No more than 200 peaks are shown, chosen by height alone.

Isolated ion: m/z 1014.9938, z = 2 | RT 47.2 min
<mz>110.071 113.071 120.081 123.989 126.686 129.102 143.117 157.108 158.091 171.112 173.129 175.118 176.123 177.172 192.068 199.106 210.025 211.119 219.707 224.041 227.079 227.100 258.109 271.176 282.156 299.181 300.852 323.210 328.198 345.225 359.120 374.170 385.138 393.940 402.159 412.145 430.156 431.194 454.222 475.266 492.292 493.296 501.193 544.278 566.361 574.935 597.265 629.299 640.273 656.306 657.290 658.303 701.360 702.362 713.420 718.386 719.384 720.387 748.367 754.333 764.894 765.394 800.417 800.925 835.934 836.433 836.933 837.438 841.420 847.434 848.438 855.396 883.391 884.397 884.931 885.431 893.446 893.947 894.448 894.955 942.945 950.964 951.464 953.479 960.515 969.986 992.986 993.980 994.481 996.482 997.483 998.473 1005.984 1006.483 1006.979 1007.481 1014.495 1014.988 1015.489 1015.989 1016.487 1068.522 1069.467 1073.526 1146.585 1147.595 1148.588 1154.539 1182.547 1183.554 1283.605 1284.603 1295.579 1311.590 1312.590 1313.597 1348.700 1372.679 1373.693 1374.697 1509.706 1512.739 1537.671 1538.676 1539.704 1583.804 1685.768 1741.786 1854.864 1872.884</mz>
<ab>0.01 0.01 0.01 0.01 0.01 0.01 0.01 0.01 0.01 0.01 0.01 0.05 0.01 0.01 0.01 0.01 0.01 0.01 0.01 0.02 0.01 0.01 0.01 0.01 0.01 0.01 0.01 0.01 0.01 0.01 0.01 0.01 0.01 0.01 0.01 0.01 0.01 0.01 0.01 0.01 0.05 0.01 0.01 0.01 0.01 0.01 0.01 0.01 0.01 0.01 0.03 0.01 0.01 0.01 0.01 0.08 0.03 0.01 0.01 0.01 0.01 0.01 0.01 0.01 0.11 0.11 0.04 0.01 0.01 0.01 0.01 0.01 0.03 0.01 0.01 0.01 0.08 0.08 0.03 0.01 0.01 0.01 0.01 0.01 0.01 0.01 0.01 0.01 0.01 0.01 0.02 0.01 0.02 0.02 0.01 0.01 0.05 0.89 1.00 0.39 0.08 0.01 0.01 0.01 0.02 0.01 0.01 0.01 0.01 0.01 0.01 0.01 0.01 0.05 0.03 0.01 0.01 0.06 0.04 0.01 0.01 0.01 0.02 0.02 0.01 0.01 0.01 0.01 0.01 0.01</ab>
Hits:
1) AGDDAARPEWLEPEFGIR (confident, 99%)
Chemical formula: C90H133N25O29
Calculated monoisotopic mass: 2027.9701 Da
Mass error: +1.5 ppm
Precursor neutral mass: 2027.973 Da
Residues the ladder does not order: A1-G2, P13-E14
Peak labels:
175.118 y1
345.225 y3
492.292 y4
718.386 y6
847.434 y7
960.515 y8
1146.585 y9
1372.679 y11
764.894 y12(2+)
800.417 y13(2+)
835.934 y14(2+)
893.446 y15(2+)
950.964 y16(2+)
359.120 b4
430.156 b5
501.193 b6
657.290 b7
754.333 b8
883.391 b9
1069.467 b10
1182.547 b11
1311.590 b12
656.306 b12(2+)
1537.671 b14
1741.786 b16
1854.864 b17
157.108 y1-H2O
158.091 y1-NH3
271.176 y2-NH3
328.198 y3-NH3
475.266 y4-NH3
701.360 y6-NH3
884.931 y15-NH3(2+)
412.145 b5-H2O
640.273 b7-NH3
402.159 a5
629.299 a7
855.396 a9
1283.605 a12
1005.984 prec-H2O(2+)
1006.483 prec-NH3(2+)
1014.988 prec(2+)
143.117 internal GI-CO
171.112 internal GI
199.106 internal PE-CO
227.100 internal PE
258.109 internal DAA
299.181 internal AAR
374.170 internal PEF
431.194 internal PEFG
544.278 internal PEFGI
120.081 F immonium
176.123 y1 iso1
493.296 y4 iso1
702.362 y6-NH3 iso1
719.384 y6 iso1
720.387 y6 iso2
765.394 y12(2+) iso1
800.925 y13(2+) iso1
836.433 y14(2+) iso1
836.933 y14(2+) iso2
837.438 y14(2+) iso3
848.438 y7 iso1
884.397 b9 iso1
885.431 y15-NH3(2+) iso1
893.947 y15(2+) iso1
894.448 y15(2+) iso2
894.955 y15(2+) iso3
951.464 y16(2+) iso1
1006.979 prec-NH3(2+) iso1
1007.481 prec-NH3(2+) iso2
1015.489 prec(2+) iso1
1015.989 prec(2+) iso2
1016.487 prec(2+) iso3
1147.595 y9 iso1
1148.588 y9 iso2
1183.554 b11 iso1
1284.603 a12 iso1
1312.590 b12 iso1
1313.597 b12 iso2
1373.693 y11 iso1
1374.697 y11 iso2
1538.676 b14 iso1

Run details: Enzyme used for proteolysis: trypsin. MS used: Q Exactive HF.